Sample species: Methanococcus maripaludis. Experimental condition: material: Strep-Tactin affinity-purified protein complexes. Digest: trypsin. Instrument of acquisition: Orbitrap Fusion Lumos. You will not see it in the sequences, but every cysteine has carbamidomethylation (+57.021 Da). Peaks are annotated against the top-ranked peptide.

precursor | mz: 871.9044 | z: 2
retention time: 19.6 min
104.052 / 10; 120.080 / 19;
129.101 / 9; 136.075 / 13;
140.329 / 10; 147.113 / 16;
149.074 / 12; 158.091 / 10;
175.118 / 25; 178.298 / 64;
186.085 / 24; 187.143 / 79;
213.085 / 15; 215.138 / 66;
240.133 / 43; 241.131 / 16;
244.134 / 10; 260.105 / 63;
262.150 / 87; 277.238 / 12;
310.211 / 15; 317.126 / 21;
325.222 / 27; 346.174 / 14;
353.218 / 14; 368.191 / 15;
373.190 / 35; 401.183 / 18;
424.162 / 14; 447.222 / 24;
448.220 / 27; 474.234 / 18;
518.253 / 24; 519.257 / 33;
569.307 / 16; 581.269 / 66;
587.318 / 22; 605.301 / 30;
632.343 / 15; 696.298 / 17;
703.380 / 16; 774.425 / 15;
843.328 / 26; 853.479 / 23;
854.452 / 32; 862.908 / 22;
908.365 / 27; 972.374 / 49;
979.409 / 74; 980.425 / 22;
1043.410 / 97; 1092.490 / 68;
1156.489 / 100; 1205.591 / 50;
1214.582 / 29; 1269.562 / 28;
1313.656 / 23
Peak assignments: 175.118: y1 +R; 262.150: y2 +S; 581.269: y5 +GFD; 696.298: y6 +D; 843.328: y7 +M(+15.99); 972.374: y8 +E; 1043.410: y9 +A; 1156.489: y10 +L; 1269.562: y11 +L; 215.138: b2 +TL; 346.174: b3 +M; 474.234: b4 +Q; 587.318: b5 +L; 158.091: y1-NH3; 908.365: y8-CH4SO; 979.409: y9-CH4SO; 1092.490: y10-CH4SO; 569.307: b5-H2O; 187.143: a2; 862.908: precursor-H2O 2+; 260.105: int(MQ); 373.190: int(LMQ); 104.052: immonium M; 120.080: immonium F
Top hit: TLMQLLAEM(+15.99)DGFDSR
Assignment confidence: 99%
Molecular formula: C73H119N19O26S2; Share of listed intensity explained: 59%; Cleavages seen: 11 of 14; Measured neutral mass: 1741.794 Da; Order not shown by the fragments: T1-L2, G11-D13